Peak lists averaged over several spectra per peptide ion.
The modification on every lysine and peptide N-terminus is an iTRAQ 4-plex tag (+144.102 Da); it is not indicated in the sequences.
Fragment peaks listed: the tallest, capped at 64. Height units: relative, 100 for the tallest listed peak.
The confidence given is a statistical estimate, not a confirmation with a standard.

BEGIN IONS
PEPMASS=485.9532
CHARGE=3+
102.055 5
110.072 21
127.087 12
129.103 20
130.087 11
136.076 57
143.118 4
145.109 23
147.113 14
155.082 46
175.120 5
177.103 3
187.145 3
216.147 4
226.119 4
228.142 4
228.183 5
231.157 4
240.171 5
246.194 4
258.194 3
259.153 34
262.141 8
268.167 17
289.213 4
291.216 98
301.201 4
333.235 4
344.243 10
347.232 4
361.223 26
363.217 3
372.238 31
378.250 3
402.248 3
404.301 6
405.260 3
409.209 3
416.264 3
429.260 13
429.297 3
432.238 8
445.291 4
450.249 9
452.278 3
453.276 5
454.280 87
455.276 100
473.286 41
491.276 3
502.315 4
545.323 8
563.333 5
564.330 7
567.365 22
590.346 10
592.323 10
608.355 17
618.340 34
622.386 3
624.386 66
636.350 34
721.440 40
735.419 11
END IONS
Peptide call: NITYVPGLYK (secure, 99%)
Elemental formula: C64[13C]6H110N14[15N]2O17; Calculated mass: 1454.8377 Da; Cleavages seen: 9 of 9
Peak annotations: y1 +K (291.216), y2 +Y (454.280), y3 +L (567.365), y4 +G (624.386), y5 +P (721.440), y5++ (361.223), b1 +N (259.153), b2 +I (372.238), b3 +T (473.286), b4 +Y (636.350), b5 +V (735.419), y6-NH3++ (402.248), y9-H2O++ (590.346), b3-H2O (455.276), b4-H2O (618.340), a1 (231.157), a2 (344.243), a3 (445.291), a4 (608.355), int PG-CO (127.087), int PG (155.082), int PGL (268.167), immonium Y (136.076), tag ion (145.109)

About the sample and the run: Sample origin: Plasmodium falciparum. Acquired with HCD fragmentation.